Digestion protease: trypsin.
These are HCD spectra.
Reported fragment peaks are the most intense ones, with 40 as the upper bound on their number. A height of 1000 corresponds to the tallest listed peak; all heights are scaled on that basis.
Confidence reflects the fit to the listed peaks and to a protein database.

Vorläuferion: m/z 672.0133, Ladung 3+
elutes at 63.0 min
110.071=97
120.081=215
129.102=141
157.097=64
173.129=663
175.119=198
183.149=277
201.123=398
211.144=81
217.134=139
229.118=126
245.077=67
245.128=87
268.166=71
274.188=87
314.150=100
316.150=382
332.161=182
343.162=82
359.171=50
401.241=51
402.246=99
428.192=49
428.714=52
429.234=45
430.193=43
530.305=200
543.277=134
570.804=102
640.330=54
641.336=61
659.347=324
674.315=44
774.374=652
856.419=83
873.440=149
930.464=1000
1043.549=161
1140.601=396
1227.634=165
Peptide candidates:
1. SLDINPFSPIGVDEQQVR [99%]
Calculated monoisotopic mass: 2013.0167 Da | Mass error: +0.7 ppm | Backbone bonds with an ion: 16 of 17
Peak identities:
110.071=97 unknown
120.081=215 imm. F
129.102=141 int. GV-CO
157.097=64 int. GV
173.129=663 a2+
175.119=198 y1+
183.149=277 int. PI-CO
201.123=398 b2+
211.144=81 int. PI
217.134=139 int. PF-CO
229.118=126 int. LD
245.077=67 int. DE
245.128=87 int. PF
268.166=71 int. PIG
274.188=87 y2+
314.150=100 int. PFS-H2O
316.150=382 b3+
332.161=182 int. PFS
343.162=82 int. DIN
359.171=50 int. NPF
401.241=51 a4+
402.246=99 y3+
428.192=49 unknown
428.714=52 y7-NH3++
429.234=45 b4+
430.193=43 unknown
530.305=200 y4+
543.277=134 b5+
570.804=102 y10++
640.330=54 b6+
641.336=61 y5-H2O+
659.347=324 y5+
674.315=44 unknown
774.374=652 y6+
856.419=83 b8-H2O+
873.440=149 y7+
930.464=1000 y8+
1043.549=161 y9+
1140.601=396 y10+
1227.634=165 y11+